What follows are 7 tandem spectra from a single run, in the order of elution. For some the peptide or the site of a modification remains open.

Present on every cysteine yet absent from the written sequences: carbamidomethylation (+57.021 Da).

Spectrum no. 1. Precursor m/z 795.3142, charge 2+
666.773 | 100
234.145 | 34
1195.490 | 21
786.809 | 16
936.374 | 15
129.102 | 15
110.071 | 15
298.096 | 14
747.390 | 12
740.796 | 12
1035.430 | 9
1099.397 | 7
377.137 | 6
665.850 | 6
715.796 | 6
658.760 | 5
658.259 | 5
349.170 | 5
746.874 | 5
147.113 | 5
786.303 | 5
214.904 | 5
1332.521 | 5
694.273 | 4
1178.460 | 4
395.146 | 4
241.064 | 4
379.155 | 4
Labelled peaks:
147.11	y1+
234.15	y2+
349.17	y3+
694.27	y6+
936.37	y8+
1195.49	y10+
1332.52	y11+
666.77	y11++
395.15	b3+
129.10	y1-H2O+
1178.46	y10-NH3+
658.26	y11-NH3++
377.14	b3-H2O+
786.30	p-H2O++
786.81	p-NH3++
298.10	HC internal
110.07	immonium H
658.76	y11-NH3++ isotope
Possible identities:
* CPHCVNQNCADSK | very strong, 99%

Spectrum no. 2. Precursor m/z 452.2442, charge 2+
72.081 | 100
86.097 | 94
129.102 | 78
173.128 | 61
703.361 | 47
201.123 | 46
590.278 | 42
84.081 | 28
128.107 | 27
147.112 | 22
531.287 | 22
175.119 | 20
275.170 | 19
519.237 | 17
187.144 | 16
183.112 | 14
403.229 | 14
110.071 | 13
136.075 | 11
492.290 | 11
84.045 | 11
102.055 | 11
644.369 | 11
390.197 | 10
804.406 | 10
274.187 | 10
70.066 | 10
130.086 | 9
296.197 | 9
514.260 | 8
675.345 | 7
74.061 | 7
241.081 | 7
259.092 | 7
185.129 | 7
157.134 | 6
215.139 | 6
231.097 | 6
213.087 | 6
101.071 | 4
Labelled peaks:
147.11	y1+
275.17	y3+
390.20	y4+
519.24	y5+
590.28	y6+
703.36	y7+
804.41	y8+
201.12	b2+
129.10	y1-H2O+
130.09	y1-NH3+
183.11	b2-H2O+
296.20	b3-H2O+
173.13	a2+
157.13	LA-CO internal
185.13	LA internal
187.14	TL-CO internal
215.14	TL internal
72.08	immonium V
74.06	immonium T
84.05	immonium E-H2O
84.08	immonium K-NH3
86.10	immonium L/I
102.06	immonium E
Possible identities:
* VTLAEDGAK | very strong, 99%

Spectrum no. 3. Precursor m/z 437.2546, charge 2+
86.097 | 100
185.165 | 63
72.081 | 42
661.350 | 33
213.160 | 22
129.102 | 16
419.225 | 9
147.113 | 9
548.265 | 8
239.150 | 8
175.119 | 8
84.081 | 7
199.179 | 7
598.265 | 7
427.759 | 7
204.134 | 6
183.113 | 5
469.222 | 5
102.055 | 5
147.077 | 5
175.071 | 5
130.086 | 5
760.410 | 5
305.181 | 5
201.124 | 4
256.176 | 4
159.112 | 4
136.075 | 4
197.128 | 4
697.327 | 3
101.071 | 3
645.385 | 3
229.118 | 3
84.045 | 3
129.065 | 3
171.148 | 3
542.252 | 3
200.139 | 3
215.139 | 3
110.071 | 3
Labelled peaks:
147.11	y1+
204.13	y2+
305.18	y3+
419.23	y4+
548.27	y5+
661.35	y6+
213.16	b2+
129.10	y1-H2O+
130.09	y1-NH3+
185.17	a2+
72.08	immonium V
84.05	immonium E-H2O
84.08	immonium K-NH3
86.10	immonium L/I
102.06	immonium E
Possible identities:
* IVLENTGK | very strong, 99%

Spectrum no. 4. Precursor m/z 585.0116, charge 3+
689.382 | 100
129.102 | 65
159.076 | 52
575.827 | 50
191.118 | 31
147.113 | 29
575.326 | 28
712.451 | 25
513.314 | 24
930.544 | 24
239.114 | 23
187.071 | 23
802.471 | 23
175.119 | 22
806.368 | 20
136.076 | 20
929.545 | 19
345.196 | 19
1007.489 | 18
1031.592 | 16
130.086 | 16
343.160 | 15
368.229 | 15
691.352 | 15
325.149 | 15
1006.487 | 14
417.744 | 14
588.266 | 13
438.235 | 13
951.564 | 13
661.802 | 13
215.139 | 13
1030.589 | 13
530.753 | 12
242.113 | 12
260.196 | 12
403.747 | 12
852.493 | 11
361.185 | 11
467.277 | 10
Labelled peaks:
147.11	y1+
689.38	y7+
345.20	y7++
802.47	y8+
852.49	b9+
951.56	b10+
129.10	y1-H2O+
130.09	y1-NH3+
368.23	b3-H2O+
417.74	b9-H2O++
467.28	b10-H2O++
343.16	PTGS internal
Possible identities:
* EKKPAGGIAVLPTGSLSK | weak, 60%

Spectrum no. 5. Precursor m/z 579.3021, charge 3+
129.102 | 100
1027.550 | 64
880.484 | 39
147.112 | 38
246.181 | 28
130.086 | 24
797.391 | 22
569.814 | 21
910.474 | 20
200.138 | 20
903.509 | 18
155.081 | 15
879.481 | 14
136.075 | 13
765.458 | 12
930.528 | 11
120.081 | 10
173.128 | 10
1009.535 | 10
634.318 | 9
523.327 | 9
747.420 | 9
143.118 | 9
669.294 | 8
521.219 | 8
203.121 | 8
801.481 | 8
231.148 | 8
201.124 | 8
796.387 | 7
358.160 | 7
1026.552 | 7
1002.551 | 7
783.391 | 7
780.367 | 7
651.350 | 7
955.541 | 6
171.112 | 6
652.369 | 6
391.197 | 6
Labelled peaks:
147.11	y1+
651.35	y11++
783.39	y13++
171.11	b2+
129.10	y1-H2O+
130.09	y1-NH3+
143.12	a2+
136.08	immonium Y
Possible identities:
* VATYLGEVLEDQRDK | weak, 60%
Probably co-isolated: KFDIEYIVK/2 at m/z 577.83, with y2+ 246.18, b3+ 391.20, b6+ 796.39, y7+ 879.48, y8+ 1026.55

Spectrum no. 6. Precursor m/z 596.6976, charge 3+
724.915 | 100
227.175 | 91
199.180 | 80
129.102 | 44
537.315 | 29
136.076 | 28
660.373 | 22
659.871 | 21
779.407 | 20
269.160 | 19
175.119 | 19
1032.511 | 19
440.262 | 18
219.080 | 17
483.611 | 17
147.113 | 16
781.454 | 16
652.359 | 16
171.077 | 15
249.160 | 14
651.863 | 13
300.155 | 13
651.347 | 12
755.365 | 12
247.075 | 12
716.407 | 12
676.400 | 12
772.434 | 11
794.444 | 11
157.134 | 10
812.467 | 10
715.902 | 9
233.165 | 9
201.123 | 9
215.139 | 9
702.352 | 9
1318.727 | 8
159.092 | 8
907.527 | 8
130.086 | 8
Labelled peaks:
147.11	y1+
812.47	y7+
724.92	y13++
483.61	y13+++
781.45	y14++
227.18	b2+
129.10	y1-H2O+
130.09	y1-NH3+
794.44	y7-H2O+
907.53	y8-H2O+
715.90	y13-H2O++
716.41	y13-NH3++
199.18	a2+
Possible identities:
* ILIPGLQQLHSALKEK | strong, 90%

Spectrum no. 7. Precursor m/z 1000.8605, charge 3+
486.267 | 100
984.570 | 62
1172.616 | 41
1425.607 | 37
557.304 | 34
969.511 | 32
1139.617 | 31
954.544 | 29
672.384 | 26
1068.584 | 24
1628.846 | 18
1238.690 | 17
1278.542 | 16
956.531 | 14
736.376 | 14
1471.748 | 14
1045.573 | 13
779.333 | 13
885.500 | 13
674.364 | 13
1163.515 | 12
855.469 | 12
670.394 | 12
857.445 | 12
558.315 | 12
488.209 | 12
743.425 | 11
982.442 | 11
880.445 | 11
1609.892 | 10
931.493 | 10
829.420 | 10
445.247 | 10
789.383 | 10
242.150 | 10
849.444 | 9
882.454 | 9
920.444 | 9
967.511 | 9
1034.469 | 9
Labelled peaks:
486.27	y5+
557.30	y6+
670.39	y7+
855.47	y9+
969.51	y10+
1068.58	y11+
1139.62	y12+
1238.69	y13+
242.15	b2+
885.50	b8+
984.57	b9+
1471.75	b13+
736.38	b13++
931.49	b16++
672.38	PPHQLV internal
779.33	PFNEYQ internal
Possible identities:
* LQAPPHQLVPFNEYQVAVNNALAPGGQK | strong, 90%

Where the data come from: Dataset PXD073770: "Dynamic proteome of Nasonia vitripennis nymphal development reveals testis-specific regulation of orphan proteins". Sample origin: Nasonia vitripennis. Proteins were subjected to digestion with trypsin. For these measurements the instrument was Q Exactive HF.